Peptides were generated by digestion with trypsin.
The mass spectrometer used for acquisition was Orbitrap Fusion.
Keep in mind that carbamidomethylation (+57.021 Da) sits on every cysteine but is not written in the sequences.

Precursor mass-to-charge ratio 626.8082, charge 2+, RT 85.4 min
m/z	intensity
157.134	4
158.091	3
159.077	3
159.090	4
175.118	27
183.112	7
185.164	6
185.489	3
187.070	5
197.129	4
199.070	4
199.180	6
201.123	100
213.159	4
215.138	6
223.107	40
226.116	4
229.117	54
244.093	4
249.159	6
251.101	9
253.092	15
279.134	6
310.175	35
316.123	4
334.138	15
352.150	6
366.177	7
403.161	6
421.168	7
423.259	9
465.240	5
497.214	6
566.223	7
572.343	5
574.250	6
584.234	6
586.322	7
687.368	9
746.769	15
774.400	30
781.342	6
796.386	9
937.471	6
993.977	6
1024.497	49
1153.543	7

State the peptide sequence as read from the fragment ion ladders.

At charge 2+, a precursor m/z of 626.8082 gives a neutral mass of 1251.602 Da.

y ladder, starting at 19.018 for water plus a proton, read from the C-terminus:
y2 310.175: +291.157 = a gap, perhaps K + Y
y3 423.259: +113.084 = L/I
y4 586.322: +163.063 = Y
y5 687.368: +101.046 = T
y6 774.400: +87.032 = S
y7 937.471: +163.071 = Y
y8 1024.497: +87.026 = S
y9 1153.543: +129.046 = E
From the final y ion to the whole peptide (MH+): 99.07 = V

Partial sequence: VESYSTYL<gap 291.157>. Mass does not tell L from I, so L stands for either.

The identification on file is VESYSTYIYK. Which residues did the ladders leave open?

Gap 291.157 -> YK (291.158)
Total: 1251.602 Da calculated, 1251.602 Da from the precursor.

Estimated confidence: confident
Interpreted peaks:
y2 +YK	310.175
y3 +I	423.259
y4 +Y	586.322
y5 +T	687.368
y6 +S	774.400
y7 +Y	937.471
y8 +S	1024.497
y9 +E	1153.543
b2 +VE	229.117
a2	201.123
int. SY-28	223.107
int. SY	251.101
int. YST-18	334.138
int. YST	352.150